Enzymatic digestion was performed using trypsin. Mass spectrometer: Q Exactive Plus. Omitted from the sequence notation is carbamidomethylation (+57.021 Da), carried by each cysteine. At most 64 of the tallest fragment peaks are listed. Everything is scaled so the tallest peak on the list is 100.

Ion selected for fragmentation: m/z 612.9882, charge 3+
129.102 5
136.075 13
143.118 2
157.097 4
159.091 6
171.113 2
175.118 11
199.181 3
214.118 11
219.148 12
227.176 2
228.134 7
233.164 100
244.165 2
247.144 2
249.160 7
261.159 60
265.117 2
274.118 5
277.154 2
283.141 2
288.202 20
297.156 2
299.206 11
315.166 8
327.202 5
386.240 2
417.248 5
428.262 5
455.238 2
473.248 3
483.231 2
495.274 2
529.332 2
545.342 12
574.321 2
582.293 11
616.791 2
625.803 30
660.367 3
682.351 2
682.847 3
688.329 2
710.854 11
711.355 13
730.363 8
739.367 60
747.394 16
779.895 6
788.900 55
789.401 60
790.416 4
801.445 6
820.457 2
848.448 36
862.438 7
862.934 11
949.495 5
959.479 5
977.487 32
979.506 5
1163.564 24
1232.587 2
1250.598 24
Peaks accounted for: 175.118 y1 +R; 288.202 y2 +L; 545.342 y4 +KE; 660.367 y5 +D; 747.394 y6 +S; 848.448 y7 +T; 977.487 y8 +E; 1163.564 y9 +W; 582.293 y9(2+); 1250.598 y10 +S; 625.803 y10(2+); 682.351 y11(2+) +L; 739.367 y13(2+) +GG; 788.900 y14(2+) +V; 862.438 y15(2+) +F; 261.159 b2 +LF; 417.248 b4 +VG; 710.854 b13(2+); 730.363 y6-NH3; 959.479 y8-H2O; 1232.587 y10-H2O; 616.791 y10-H2O(2+); 779.895 y14-H2O(2+); 233.164 a2; 129.102 VG-CO internal; 143.118 GL-CO internal; 157.097 VG internal; 171.113 GL internal; 214.118 VGG internal; 219.148 FV-CO internal; 228.134 GGL internal; 247.144 FV internal; 274.118 SW internal; 315.166 GGLS internal; 327.202 VGGL internal; 159.091 imm. W; 682.847 y11(2+) iso1; 711.355 b13(2+) iso1; 789.401 y14(2+) iso1; 862.934 y15(2+) iso1
Peptide: LFVGGLSWETSDKELR (prob. 0.99)
Modifications: none
Theoretical neutral mass: 1835.9418 Da
Precursor mass error: +0.5 ppm
Share of listed intensity explained: 89%
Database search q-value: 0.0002
Measured neutral mass: 1835.943 Da